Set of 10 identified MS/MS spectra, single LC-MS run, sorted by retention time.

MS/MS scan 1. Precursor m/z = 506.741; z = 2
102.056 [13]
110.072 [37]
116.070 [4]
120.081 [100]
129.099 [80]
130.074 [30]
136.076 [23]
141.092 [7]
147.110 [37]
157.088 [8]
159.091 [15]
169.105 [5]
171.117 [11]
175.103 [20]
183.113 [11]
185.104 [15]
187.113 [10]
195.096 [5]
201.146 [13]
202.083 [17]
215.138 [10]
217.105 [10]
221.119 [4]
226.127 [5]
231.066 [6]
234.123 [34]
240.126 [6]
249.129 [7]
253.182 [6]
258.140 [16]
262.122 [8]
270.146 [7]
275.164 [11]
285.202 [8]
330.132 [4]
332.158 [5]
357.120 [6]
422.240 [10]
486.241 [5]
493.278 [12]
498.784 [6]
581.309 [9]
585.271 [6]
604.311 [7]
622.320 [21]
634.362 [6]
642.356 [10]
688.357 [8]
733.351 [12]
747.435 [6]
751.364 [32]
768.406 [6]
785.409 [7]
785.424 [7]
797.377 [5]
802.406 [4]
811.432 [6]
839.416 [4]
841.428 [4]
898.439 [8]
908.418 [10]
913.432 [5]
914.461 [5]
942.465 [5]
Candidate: NFEEAFQK
Match confidence: 0.99
Other contenders: n/a
Molecular formula: C46H65N11O15
Matched intensity: 36%
Residues the ladder does not order: F6-Q7
Annotated peaks: [(102.056, "immonium E"), (120.081, "immonium F"), (147.110, "y1"), (234.123, "a2"), (262.122, "b2"), (330.132, "EEA internal"), (422.240, "y3"), (493.278, "y4"), (604.311, "y5-H2O"), (622.320, "y5"), (733.351, "y6-H2O"), (751.364, "y6"), (898.439, "y7")]

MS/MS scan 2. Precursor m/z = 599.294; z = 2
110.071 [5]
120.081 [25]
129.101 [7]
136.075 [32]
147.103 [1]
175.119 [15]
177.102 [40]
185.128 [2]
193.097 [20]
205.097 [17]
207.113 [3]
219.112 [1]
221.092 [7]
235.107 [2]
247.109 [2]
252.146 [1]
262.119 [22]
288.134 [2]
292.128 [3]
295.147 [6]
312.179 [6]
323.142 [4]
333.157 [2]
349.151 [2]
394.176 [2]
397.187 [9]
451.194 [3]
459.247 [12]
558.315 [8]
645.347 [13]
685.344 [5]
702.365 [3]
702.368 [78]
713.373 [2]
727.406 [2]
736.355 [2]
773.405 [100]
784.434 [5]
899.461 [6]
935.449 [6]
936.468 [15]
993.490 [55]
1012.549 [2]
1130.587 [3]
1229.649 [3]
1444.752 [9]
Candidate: GFGYAGSVFHR
Match confidence: 0.99
Other contenders: n/a
Molecular formula: C56H76N16O14
Matched intensity: 85%
Residues the ladder does not order: G1-F2
Annotated peaks: [(110.071, "immonium H"), (120.081, "immonium F"), (136.075, "immonium Y"), (175.119, "y1"), (177.102, "a2"), (193.097, "GY-CO internal"), (205.097, "b2"), (207.113, "YA-CO internal"), (221.092, "GY internal"), (235.107, "YA internal"), (262.119, "b3"), (292.128, "GYA internal"), (312.179, "y2"), (349.151, "GYAG internal"), (459.247, "y3"), (558.315, "y4"), (645.347, "y5"), (685.344, "y6-NH3"), (702.368, "y6"), (773.405, "y7"), (936.468, "y8"), (993.490, "y9")]
Likely interfering peptide: ALIDGPTTGVPR, charge 2, m/z 598.84; its peaks: b2 185.128, y7 727.406, y8 784.434, y9 899.461, y10 1012.549

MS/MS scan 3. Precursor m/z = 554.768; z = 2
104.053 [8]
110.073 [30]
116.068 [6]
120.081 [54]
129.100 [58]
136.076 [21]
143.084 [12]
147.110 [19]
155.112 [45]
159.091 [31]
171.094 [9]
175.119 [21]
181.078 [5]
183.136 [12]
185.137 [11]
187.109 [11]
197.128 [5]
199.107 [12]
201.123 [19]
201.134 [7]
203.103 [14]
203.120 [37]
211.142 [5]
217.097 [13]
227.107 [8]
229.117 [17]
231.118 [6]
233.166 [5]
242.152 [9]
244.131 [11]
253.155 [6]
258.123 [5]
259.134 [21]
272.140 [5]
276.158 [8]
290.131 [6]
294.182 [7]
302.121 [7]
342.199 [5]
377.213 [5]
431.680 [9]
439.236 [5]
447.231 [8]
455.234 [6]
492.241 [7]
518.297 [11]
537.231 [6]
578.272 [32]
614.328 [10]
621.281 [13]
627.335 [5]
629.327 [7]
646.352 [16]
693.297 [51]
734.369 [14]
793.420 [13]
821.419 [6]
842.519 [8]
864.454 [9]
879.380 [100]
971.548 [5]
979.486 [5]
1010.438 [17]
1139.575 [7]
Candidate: EDAFQEITR
Match confidence: 0.90
Other contenders: n/a
Molecular formula: C47H73N13O18
Matched intensity: 14%
Residues the ladder does not order: E6-T8
Annotated peaks: [(120.081, "immonium F"), (175.119, "y1"), (518.297, "y4"), (629.327, "y5-NH3"), (646.352, "y5"), (793.420, "y6"), (864.454, "y7"), (979.486, "y8")]
Likely interfering peptide: VEFLEDTTR, charge 2, m/z 555.28; its peaks: b2 229.117, y3 377.213, y4 492.241, y5 621.281, y6 734.369

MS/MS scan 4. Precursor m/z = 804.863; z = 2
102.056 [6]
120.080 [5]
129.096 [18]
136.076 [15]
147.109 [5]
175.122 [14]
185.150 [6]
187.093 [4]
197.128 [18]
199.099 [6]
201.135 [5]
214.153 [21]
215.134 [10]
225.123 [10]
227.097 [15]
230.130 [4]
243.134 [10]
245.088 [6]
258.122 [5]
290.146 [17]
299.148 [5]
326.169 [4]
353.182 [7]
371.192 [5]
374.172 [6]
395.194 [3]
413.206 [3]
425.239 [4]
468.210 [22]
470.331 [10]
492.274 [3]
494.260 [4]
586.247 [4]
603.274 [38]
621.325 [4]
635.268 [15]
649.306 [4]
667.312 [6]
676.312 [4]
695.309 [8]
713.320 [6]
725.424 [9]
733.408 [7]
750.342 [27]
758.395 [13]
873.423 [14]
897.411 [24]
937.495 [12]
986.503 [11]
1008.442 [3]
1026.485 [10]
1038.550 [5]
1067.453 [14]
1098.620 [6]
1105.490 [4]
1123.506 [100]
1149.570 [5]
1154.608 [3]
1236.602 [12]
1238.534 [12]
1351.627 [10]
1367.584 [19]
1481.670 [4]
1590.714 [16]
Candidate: QLEDPEFFPTDDR
Match confidence: 0.99
Other contenders: n/a
Molecular formula: C71H101N17O26
Matched intensity: 48%
Residues the ladder does not order: Q1-L2, P5-E6, P9-D11, D12-R13
Annotated peaks: [(102.056, "immonium E"), (120.080, "immonium F"), (214.153, "a2"), (225.123, "b2-NH3"), (243.134, "LE internal"), (290.146, "y2"), (353.182, "b3-H2O"), (371.192, "b3"), (374.172, "PEF internal"), (468.210, "b4-H2O"), (586.247, "y5-NH3"), (603.274, "y5"), (750.342, "y6"), (897.411, "y7"), (1008.442, "y8-H2O"), (1105.490, "y9-H2O"), (1123.506, "y9"), (1238.534, "y10"), (1367.584, "y11")]

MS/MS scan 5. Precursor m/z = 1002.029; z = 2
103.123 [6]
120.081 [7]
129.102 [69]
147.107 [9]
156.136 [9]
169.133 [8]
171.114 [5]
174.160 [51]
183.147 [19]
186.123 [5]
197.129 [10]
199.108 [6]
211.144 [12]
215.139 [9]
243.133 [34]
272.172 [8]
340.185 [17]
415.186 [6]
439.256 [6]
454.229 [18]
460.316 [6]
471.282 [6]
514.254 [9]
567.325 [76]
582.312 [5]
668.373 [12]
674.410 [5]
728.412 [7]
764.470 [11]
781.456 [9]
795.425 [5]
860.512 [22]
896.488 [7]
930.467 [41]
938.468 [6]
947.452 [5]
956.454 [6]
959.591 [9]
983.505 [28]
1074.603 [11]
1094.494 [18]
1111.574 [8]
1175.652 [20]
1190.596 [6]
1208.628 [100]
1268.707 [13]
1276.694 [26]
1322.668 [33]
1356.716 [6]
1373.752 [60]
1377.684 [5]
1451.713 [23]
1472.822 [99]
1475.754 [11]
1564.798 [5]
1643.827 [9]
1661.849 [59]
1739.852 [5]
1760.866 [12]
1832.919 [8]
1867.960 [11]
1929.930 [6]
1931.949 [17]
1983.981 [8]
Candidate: IEVPIENPQSDLTPPTPR
Match confidence: 0.99
Other contenders: n/a
Molecular formula: C88H143N23O30
Matched intensity: 37%
Residues the ladder does not order: I1-E2, Q9-S10, P14-T16, P17-R18
Annotated peaks: [(215.139, "a2"), (243.133, "b2"), (272.172, "y2"), (340.185, "PIE internal"), (439.256, "b4"), (454.229, "PIEN internal"), (567.325, "y5"), (668.373, "y6"), (781.456, "y7"), (795.425, "b7"), (896.488, "y8"), (1111.574, "y10"), (1208.628, "y11"), (1322.668, "y12"), (1451.713, "y13"), (1564.798, "y14"), (1643.827, "y15-H2O"), (1661.849, "y15")]

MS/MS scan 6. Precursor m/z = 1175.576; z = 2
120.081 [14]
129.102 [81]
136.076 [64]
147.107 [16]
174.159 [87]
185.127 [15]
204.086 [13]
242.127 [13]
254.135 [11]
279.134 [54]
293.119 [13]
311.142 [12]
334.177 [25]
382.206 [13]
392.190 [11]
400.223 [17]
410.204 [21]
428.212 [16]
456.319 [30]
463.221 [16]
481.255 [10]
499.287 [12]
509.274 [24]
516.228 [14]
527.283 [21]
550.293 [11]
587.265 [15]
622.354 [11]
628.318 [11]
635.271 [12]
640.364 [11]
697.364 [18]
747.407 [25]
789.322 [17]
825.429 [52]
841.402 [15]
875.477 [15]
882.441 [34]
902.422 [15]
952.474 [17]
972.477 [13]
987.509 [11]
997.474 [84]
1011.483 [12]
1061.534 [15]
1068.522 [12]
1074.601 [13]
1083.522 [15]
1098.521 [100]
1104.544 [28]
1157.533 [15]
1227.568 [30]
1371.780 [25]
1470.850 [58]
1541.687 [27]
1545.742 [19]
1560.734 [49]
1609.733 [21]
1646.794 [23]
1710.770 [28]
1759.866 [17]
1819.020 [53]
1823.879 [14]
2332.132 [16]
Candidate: GPSSVVITGDFDNWQGSM[+15.9949]PLVK
Match confidence: 0.90
Other contenders: n/a
Molecular formula: C104H160N26O34S
Matched intensity: 32%
Residues the ladder does not order: G1-P2, S3-V5, G9-N13, G16-M18, P19-K22
Annotated peaks: [(120.081, "immonium F"), (129.102, "y1-H2O"), (410.204, "b5-H2O"), (428.212, "b5"), (456.319, "y4"), (499.287, "a6"), (509.274, "b6-H2O"), (527.283, "b6"), (622.354, "b7-H2O"), (640.364, "b7"), (747.407, "y7"), (875.477, "y8"), (1061.534, "y9"), (1098.521, "y20(2+)"), (1157.533, "b12-H2O"), (1545.742, "y14-CH4SO"), (1609.733, "y14"), (1710.770, "y15"), (1759.866, "y16-CH4SO"), (1823.879, "y16")]

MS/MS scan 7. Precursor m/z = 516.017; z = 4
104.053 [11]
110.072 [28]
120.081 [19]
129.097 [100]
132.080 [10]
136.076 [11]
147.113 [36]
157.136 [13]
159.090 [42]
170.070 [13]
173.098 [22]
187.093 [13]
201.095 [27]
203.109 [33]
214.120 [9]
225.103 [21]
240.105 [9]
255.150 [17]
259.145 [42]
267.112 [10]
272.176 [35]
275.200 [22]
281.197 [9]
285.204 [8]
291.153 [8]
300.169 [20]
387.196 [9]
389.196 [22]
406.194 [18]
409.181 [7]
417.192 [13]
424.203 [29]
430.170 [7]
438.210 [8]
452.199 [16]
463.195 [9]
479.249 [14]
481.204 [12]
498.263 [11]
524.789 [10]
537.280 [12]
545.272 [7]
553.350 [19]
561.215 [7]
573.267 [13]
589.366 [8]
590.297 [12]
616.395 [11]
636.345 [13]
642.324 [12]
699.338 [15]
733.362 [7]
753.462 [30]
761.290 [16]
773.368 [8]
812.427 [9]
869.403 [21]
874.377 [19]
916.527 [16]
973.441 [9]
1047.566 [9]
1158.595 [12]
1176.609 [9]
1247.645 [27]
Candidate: WLSGEQLAEMYHELVKK
Match confidence: 0.99
Other contenders: n/a
Molecular formula: C94H145N23O27S
Matched intensity: 29%
Residues the ladder does not order: W1-L2, S3-E5, Q6-L7, H12-K16
Annotated peaks: [(104.053, "immonium M"), (110.072, "immonium H"), (136.076, "immonium Y"), (147.113, "y1"), (159.090, "immonium W"), (272.176, "a2"), (300.169, "b2"), (430.170, "YHE internal"), (545.272, "a5"), (561.215, "EMYH internal"), (573.267, "b5"), (753.462, "y6"), (916.527, "y7"), (1047.566, "y8"), (1158.595, "y9-H2O"), (1176.609, "y9"), (1247.645, "y10")]

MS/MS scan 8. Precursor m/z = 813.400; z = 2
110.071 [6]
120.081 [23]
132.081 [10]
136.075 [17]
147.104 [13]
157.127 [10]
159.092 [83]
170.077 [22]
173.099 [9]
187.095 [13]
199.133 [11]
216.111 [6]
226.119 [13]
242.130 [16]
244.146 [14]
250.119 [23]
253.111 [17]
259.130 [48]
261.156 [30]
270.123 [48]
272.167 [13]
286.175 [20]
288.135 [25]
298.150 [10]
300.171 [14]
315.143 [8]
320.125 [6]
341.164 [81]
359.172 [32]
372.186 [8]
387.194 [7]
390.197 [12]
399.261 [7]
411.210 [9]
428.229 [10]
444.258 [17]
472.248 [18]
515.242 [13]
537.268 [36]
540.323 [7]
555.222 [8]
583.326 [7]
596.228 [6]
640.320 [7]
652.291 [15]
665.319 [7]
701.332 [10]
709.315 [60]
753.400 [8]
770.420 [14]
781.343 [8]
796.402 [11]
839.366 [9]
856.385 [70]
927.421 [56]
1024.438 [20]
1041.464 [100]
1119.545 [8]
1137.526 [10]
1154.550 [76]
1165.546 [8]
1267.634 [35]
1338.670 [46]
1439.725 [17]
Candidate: WTALLNAFGDFENK
Match confidence: 0.99
Other contenders: n/a
Molecular formula: C76H108N18O22
Matched intensity: 68%
Residues the ladder does not order: N13-K14
Annotated peaks: [(120.081, "immonium F"), (159.092, "immonium W"), (261.156, "y2"), (270.123, "b2-H2O"), (286.175, "TAL internal"), (288.135, "b2"), (320.125, "FGD internal"), (341.164, "b3-H2O"), (359.172, "b3"), (372.186, "y3-H2O"), (390.197, "y3"), (399.261, "TALL internal"), (537.268, "y4"), (652.291, "y5"), (709.315, "y6"), (753.400, "b7-NH3"), (770.420, "b7"), (839.366, "y7-NH3"), (856.385, "y7"), (927.421, "y8"), (1024.438, "y9-NH3"), (1041.464, "y9"), (1137.526, "y10-NH3"), (1154.550, "y10"), (1267.634, "y11"), (1338.670, "y12"), (1439.725, "y13")]

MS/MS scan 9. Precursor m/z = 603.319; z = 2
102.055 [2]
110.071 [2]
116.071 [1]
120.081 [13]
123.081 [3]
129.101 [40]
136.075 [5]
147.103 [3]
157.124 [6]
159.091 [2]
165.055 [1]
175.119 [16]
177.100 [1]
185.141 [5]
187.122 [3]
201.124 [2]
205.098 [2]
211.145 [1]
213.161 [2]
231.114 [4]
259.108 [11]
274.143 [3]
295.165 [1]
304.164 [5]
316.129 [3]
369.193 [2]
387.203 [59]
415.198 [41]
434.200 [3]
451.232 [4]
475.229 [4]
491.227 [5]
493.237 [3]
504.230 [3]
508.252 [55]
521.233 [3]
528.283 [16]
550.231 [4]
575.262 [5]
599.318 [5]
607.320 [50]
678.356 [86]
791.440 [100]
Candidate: [-17.0265]-QFGVLAVGFER
Match confidence: 0.99
Other contenders: n/a
Molecular formula: C57H84N14O15
Matched intensity: 82%
Residues the ladder does not order: Q1-F2
Annotated peaks: [(102.055, "immonium E"), (120.081, "immonium F"), (175.119, "y1"), (205.098, "FG internal"), (213.161, "VL internal"), (231.114, "a2"), (259.108, "b2"), (304.164, "y2"), (316.129, "b3"), (387.203, "a4"), (415.198, "b4"), (434.200, "y3-NH3"), (451.232, "y3"), (491.227, "y4-NH3"), (508.252, "y4"), (528.283, "b5"), (599.318, "b6"), (607.320, "y5"), (678.356, "y6"), (791.440, "y7")]

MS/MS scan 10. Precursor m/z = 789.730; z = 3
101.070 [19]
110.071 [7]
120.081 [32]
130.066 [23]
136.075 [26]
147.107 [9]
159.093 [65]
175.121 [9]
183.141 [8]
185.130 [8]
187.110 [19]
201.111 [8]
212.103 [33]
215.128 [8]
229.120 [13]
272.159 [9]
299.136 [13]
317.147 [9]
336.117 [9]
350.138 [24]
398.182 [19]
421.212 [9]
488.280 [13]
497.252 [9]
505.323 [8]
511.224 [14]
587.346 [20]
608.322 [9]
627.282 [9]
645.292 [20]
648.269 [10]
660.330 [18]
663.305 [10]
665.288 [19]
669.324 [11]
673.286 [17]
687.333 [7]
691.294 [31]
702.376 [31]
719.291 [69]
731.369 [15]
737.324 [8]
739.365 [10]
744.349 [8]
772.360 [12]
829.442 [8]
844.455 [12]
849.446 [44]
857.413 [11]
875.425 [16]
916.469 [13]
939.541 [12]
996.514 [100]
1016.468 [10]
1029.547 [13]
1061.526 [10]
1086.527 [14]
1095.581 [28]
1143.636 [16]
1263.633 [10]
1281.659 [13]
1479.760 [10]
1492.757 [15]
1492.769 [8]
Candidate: STQYNAPLPNWVFFDVNNLK
Match confidence: 0.99
Other contenders: n/a
Molecular formula: C111H159N27O31
Matched intensity: 50%
Residues the ladder does not order: S1-Q3, Y4-A6, P7-L8, P9-N10, N17-K20
Annotated peaks: [(101.070, "immonium Q"), (120.081, "immonium F"), (136.075, "immonium Y"), (159.093, "immonium W"), (212.103, "PN internal"), (299.136, "b3-H2O"), (317.147, "b3"), (398.182, "PNW internal"), (488.280, "y4"), (497.252, "PNWV internal"), (587.346, "y5"), (608.322, "PLPNW internal"), (665.288, "b6"), (702.376, "y6"), (849.446, "y7"), (857.413, "b8-H2O"), (875.425, "b8"), (996.514, "y8"), (1086.527, "b10"), (1095.581, "y9"), (1281.659, "y10"), (1492.757, "y12")]

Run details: Digestion enzyme: trypsin.